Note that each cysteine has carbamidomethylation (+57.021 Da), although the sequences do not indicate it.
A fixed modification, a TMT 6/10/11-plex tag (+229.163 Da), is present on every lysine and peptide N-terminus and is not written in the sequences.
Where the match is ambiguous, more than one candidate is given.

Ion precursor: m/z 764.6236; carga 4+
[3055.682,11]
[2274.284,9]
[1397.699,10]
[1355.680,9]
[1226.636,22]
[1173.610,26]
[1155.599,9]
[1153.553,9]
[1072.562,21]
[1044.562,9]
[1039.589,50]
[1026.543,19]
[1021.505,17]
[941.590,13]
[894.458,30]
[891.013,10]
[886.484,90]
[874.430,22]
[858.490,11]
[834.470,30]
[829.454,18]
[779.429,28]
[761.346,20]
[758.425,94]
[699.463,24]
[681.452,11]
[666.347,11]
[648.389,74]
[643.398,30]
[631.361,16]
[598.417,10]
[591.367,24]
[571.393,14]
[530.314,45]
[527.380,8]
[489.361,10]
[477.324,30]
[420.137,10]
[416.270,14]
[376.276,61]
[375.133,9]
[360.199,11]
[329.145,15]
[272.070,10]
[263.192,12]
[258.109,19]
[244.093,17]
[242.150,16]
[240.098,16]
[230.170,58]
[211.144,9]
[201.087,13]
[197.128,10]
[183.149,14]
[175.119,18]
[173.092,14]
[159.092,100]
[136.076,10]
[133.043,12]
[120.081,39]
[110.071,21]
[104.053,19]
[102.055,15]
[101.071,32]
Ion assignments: immonium Q 101.071 | immonium E 102.055 | immonium M 104.053 | immonium C(cam) 133.043 | immonium W 159.092 | internal TA 173.092 | internal AE 201.087 | intact tag 230.170 | internal EQ-H2O 240.098 | internal QI 242.150 | internal DQ 244.093 | internal EQ 258.109 | internal AEQ 329.145 | internal MQD 375.133 | y1 376.276 | b2 416.270 | internal QCM 420.137 | y2 477.324 | b3 530.314 | y3 591.367 | y4-NH3 631.361 | b4 643.398 | y4 648.389 | b5 758.425 | y5 779.429 | a6 858.490 | b6 886.484 | y6 894.458 | a7 1044.562 | b7 1072.562 | y8 1153.553 | b8-H2O 1155.599 | b8 1173.610 | b9-H2O 1226.636 | b10-H2O 1355.680
Peptide candidates:
1. SVNLDQWTAEQIQCMQDMGNTK	99%
Formula: C122[13C]8H209N33[15N]2O43S3
Calculated mass: 3054.4615 Da
Matched intensity: 68%
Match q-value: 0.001
From protein: Stromal membrane-associated protein 1 (SMAP1, Q8IYB5)
Location: 72-93

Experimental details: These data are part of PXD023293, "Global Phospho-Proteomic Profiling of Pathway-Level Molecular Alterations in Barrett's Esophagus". The sample was taken from Homo sapiens. The sample: material: esophageal biopsy; multiplexed: Barrett's esophagus, paired adjacent normal and non-Barrett's control biopsies. The digestion used trypsin. Spectra from Q Exactive HF-X. Where isotope peaks gave a fragment's charge, it was converted to its singly charged m/z.